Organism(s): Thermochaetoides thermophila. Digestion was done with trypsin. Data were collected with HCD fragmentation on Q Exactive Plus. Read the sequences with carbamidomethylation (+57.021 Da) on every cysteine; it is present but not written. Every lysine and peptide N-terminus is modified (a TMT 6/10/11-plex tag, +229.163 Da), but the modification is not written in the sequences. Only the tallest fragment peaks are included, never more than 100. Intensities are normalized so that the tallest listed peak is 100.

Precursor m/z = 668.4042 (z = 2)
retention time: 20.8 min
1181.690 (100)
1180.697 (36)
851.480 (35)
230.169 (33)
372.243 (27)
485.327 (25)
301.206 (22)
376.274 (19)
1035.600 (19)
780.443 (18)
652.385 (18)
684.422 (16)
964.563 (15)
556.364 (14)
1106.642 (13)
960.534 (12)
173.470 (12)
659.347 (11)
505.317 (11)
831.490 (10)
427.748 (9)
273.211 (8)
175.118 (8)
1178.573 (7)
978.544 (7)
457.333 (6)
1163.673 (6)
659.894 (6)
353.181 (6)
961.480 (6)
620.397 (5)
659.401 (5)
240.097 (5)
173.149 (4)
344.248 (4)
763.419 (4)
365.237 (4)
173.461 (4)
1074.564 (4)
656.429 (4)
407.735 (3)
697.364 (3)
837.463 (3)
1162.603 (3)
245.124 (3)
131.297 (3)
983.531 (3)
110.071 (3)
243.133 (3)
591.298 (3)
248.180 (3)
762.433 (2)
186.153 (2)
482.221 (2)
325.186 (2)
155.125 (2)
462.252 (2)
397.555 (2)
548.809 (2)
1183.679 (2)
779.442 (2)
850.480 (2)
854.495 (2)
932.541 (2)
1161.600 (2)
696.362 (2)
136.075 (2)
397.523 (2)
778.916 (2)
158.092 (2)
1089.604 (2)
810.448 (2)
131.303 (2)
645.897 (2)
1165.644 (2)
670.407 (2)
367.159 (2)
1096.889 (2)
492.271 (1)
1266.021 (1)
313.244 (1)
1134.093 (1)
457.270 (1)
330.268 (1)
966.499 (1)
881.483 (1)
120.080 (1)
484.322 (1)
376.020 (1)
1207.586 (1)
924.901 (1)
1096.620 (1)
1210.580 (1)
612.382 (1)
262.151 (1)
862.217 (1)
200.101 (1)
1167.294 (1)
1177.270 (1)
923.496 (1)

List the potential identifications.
{"AAIAQFEK": "99%"}

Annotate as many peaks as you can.
  376.274 y1
  505.317 y2
  652.385 y3
  780.443 y4
  851.480 y5
  964.563 y6
  1035.600 y7
  301.206 b1
  372.243 b2
  485.327 b3
  556.364 b4
  684.422 b5
  831.490 b6
  960.534 b7
  762.433 y4-H2O
  763.419 y4-NH3
  273.211 a1
  344.248 a2
  457.333 a3
  656.429 a5
  932.541 a7
  659.401 p-H2O 2+
  659.894 p-NH3 2+
  200.101 int AQ
  120.080 imm. F
  230.169 whole tag

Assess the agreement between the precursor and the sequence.
Theoretical m/z = 668.4055, thus error = -1.9 ppm.